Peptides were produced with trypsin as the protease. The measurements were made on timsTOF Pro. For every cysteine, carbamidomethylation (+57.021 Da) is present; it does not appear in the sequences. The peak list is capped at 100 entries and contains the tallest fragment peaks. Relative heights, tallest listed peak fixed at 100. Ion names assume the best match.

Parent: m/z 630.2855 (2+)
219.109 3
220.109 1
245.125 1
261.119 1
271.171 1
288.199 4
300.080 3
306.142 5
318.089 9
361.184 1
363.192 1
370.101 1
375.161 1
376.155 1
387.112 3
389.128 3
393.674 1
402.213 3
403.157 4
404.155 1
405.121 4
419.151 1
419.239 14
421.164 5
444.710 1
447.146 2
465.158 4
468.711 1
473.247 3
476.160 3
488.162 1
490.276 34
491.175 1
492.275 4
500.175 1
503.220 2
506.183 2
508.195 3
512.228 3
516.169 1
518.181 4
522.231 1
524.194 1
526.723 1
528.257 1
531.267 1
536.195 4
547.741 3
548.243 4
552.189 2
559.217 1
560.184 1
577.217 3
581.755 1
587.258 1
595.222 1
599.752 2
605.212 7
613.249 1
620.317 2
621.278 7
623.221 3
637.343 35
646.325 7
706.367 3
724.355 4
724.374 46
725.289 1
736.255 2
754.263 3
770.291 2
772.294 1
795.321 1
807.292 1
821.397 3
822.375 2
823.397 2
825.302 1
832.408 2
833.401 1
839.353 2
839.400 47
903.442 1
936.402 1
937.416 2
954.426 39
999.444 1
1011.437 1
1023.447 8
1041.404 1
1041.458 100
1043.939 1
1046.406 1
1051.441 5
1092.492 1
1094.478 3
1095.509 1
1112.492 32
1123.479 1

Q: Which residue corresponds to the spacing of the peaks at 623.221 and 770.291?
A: It works out to 147.070, which fits phenylalanine (F) (residue mass 147.068).

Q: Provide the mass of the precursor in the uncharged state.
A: Neutral mass: 1258.556 Da; formula: (m/z − 1.00728) × 2.

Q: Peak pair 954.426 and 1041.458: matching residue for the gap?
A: Taking the difference yields 87.032, in agreement with serine (S), residue mass 87.032.

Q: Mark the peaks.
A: 288.199 y2; 419.239 y3; 490.276 y4; 637.343 y5; 724.374 y6; 839.400 y7; 954.426 y8; 1041.458 y9; 1112.492 y10; 219.109 b2; 306.142 b3; 421.164 b4; 536.195 b5; 623.221 b6; 770.291 b7; 271.171 y2-NH3; 402.213 y3-NH3; 473.247 y4-NH3; 620.317 y5-NH3; 706.367 y6-H2O; 822.375 y7-NH3; 468.711 y8-H2O²⁺; 1023.447 y9-H2O; 512.228 y9-H2O²⁺; 1094.478 y10-H2O; 547.741 y10-H2O²⁺; 548.243 y10-NH3²⁺; 403.157 b4-H2O; 518.181 b5-H2O; 605.212 b6-H2O; 508.195 a5; 621.278 parent-H2O²⁺; 300.080 internal-SDD-H2O; 318.089 internal-SDD; 389.128 internal-ASDD; 405.121 internal-SDDS; 465.158 internal-DDSF

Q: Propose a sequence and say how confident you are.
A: FASDDSFAMIR (prob. 0.99)

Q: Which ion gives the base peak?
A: m/z: 1041.458 | Ion: y9 | Description: the last 9 residues (SDDSFAMIR), charge 1+

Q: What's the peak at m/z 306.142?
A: m/z 306.142 corresponds to b3, i.e. the first 3 residues (FAS), charge 1+.

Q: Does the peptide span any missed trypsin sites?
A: The peptide contains none.

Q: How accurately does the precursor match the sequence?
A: Theoretical m/z = 630.2899, thus error = -7.0 ppm.